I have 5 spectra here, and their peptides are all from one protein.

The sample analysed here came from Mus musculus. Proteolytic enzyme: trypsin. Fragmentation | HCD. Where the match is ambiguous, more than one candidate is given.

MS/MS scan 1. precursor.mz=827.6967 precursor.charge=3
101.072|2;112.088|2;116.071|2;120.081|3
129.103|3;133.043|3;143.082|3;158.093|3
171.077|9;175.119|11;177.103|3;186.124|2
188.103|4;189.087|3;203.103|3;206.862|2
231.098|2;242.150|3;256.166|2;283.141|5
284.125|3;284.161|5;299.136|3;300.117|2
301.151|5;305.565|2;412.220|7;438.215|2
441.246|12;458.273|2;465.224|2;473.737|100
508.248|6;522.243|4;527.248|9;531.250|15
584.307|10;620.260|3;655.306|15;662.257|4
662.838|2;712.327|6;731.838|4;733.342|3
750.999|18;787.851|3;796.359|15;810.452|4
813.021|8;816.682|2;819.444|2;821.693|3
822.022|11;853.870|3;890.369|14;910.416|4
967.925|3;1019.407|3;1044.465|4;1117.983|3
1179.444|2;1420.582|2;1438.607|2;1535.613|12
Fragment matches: 175.119 y1, 620.260 y5, 733.342 y6, 473.737 y8^2+, 531.250 y9^2+, 731.838 y12^2+, 796.359 y13^2+, 853.870 y14^2+, 910.416 y15^2+, 967.925 y16^2+, 750.999 y18^3+, 231.098 b2, 662.257 b5, 890.369 b7, 1019.407 b8, 1179.444 b9, 1420.582 b11, 1535.613 b12, 158.093 y1-NH3, 465.224 y8-NH3^2+, 1044.465 y9-NH3, 787.851 y13-NH3^2+, 203.103 a2, 821.693 parent-H2O^3+, 822.022 parent-NH3^3+, 242.150 int(LQ), 101.072 immonium Q, 112.088 immonium R-NH3, 133.043 immonium C(cam)
Best hit: TEC[+57.0215]RDIDEC[+57.0215]LQN[+0.9840]GRIC[+57.0215]NNGR
Confidence: 99%

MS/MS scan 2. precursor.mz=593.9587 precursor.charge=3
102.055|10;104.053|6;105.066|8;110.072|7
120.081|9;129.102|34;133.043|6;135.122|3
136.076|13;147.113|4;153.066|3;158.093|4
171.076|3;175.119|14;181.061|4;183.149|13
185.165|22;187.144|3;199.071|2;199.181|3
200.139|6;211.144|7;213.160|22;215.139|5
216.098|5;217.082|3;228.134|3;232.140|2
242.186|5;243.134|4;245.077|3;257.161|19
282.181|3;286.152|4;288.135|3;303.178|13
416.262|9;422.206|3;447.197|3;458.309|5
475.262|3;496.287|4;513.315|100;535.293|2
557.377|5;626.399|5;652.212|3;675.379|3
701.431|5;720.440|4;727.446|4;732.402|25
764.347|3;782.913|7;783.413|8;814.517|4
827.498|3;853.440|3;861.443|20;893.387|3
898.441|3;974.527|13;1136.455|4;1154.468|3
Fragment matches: 175.119 y1, 232.140 y2, 303.178 y3, 416.262 y4, 513.315 y5, 257.161 y5^2+, 626.399 y6, 727.446 y7, 242.186 b2, 764.347 b6, 893.387 b7, 447.197 b7^2+, 1154.468 b9, 158.093 y1-NH3, 286.152 y3-NH3, 496.287 y5-NH3, 1136.455 b9-H2O, 282.181 int(PIA), 102.055 immonium E, 133.043 immonium C(cam), 136.076 immonium Y
Best hit: LKYDDEEC[+57.0215]TLPIAGR
Confidence: 99%

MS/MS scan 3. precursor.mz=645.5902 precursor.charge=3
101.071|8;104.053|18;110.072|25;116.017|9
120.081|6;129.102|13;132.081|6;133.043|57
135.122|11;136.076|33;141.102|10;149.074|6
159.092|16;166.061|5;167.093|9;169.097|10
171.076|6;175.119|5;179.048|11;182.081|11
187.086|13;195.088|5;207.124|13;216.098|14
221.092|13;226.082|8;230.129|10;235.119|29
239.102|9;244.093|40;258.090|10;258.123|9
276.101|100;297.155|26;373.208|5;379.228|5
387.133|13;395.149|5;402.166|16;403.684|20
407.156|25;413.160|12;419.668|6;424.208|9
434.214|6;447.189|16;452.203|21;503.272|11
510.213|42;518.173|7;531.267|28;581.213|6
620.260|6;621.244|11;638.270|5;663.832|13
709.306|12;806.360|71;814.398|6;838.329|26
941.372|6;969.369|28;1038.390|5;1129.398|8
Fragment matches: 179.048 y1, 276.101 y2, 413.160 y3, 510.213 y4, 638.270 y5, 709.306 y6, 806.360 y7, 403.684 y7^2+, 258.123 b2, 452.203 b4, 838.329 b7, 419.668 b7^2+, 969.369 b8, 1129.398 b9, 258.090 y2-H2O, 395.149 y3-H2O, 621.244 y5-NH3, 230.129 a2, 424.208 a4, 941.372 a8, 141.102 int(PA-CO), 167.093 int(GH-CO), 169.097 int(PA), 195.088 int(GH), 207.124 int(HP-CO), 235.119 int(HP), 297.155 int(PAQ), 387.133 int(PC[+57.0215]E), 434.214 int(AQPH), 518.173 int(PC[+57.0215]EM), 531.267 int(PAQPH), 101.071 immonium Q, 104.053 immonium M, 110.072 immonium H, 133.043 immonium C(cam), 159.092 immonium W
Best hit: AWGHPC[+57.0215]EMC[+57.0215]PAQPHPC[+57.0215]
Confidence: 99%

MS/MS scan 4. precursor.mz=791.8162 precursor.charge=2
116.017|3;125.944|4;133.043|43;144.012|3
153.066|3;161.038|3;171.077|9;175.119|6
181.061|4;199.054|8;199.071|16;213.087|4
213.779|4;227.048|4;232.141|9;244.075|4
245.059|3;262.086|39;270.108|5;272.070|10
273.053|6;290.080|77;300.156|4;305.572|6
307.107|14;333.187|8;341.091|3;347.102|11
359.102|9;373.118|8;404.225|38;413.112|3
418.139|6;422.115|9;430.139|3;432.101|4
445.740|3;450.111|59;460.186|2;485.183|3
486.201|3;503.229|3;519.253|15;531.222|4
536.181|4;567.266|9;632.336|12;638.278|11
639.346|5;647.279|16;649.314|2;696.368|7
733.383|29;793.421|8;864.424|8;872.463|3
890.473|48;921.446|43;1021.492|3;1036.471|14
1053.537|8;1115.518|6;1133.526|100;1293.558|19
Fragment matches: 175.119 y1, 232.141 y2, 333.187 y3, 404.225 y4, 519.253 y5, 632.336 y6, 733.383 y7, 864.424 y8, 921.446 y9, 1036.471 y10, 1133.526 y11, 567.266 y11^2+, 1293.558 y12, 647.279 y12^2+, 290.080 b2, 450.111 b3, 1115.518 y11-H2O, 638.278 y12-H2O^2+, 272.070 b2-H2O, 432.101 b3-H2O, 133.043 a1, 262.086 a2, 422.115 a3, 213.087 int(PN[+0.9840]), 270.108 int(PN[+0.9840]G), 300.156 int(LDA), 373.118 int(C[+57.0215]PN[+0.9840]), 430.139 int(C[+57.0215]PN[+0.9840]G)
Best hit: C[+57.0215]EC[+57.0215]PN[+0.9840]GMTLDATGR
Confidence: 99%

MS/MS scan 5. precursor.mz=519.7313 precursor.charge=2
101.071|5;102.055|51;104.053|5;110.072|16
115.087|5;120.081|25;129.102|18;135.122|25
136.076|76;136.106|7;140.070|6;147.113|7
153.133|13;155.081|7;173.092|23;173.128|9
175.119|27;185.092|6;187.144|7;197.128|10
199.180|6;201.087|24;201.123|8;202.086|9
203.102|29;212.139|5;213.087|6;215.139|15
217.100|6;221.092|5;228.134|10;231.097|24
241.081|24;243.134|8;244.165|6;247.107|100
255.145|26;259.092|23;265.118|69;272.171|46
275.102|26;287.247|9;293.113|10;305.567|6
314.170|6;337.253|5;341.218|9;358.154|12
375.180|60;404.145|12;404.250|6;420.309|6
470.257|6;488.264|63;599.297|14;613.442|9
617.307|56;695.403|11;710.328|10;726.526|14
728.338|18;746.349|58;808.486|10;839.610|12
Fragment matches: 175.119 y1, 272.171 y2, 375.180 y3, 488.264 y4, 617.307 y5, 746.349 y6, 293.113 b2, 255.145 y2-NH3, 358.154 y3-NH3, 470.257 y4-H2O, 599.297 y5-H2O, 728.338 y6-H2O, 275.102 b2-H2O, 404.145 b3-H2O, 102.055 a1, 265.118 a2, 215.139 int(EL-CO), 217.100 int(LC), 231.097 int(EE-CO), 241.081 int(EE-H2O), 243.134 int(EL), 259.092 int(EE), 136.076 immonium Y
Best hit: EYEELCPR
Confidence: 99%

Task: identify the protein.
Fibrillin-1 (Fbn1, Q61554).